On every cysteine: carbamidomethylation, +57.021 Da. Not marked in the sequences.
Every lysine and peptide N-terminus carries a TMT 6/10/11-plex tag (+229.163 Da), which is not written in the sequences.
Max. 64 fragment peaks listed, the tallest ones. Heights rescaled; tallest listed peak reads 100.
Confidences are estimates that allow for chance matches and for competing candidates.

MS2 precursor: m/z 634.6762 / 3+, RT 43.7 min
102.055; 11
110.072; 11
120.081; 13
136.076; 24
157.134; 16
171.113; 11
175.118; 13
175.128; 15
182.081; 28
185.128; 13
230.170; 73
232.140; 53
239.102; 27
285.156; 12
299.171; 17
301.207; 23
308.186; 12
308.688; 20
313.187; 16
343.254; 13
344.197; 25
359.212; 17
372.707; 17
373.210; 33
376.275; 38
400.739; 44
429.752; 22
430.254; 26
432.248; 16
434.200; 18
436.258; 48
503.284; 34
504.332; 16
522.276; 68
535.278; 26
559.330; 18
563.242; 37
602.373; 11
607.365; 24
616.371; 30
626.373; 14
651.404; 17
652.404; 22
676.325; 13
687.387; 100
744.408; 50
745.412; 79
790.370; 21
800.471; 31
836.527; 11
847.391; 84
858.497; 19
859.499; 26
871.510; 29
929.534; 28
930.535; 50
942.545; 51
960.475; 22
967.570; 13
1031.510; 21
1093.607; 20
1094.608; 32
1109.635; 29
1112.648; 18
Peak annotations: 175.118 y1, 232.140 y2, 434.200 y4, 563.242 y5, 676.325 y6, 790.370 y7, 847.391 y8, 960.475 y9, 1031.510 y10, 343.254 b1, 559.330 b3, 687.387 b4, 800.471 b5, 871.510 b6, 942.545 b7, 1112.648 b9, 285.156 IGN internal, 313.187 QLA internal, 102.055 immonium E, 230.170 intact tag
Putative peptide: LSEQLAAIGNIESDGR
How sure: high
Calculated monoisotopic mass: 1901.0057 Da | Intensity explained: 37% | Order not shown by the fragments: S2-E3, S13-D14

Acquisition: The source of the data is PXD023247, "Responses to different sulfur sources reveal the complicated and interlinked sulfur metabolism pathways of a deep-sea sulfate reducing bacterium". Taxon: Oceanidesulfovibrio marinus. Conditions of this sample: run type: fraction series; strain: CS1; material: cells. Proteolysis was carried out with trypsin. Acquired on Q Exactive Plus with HCD.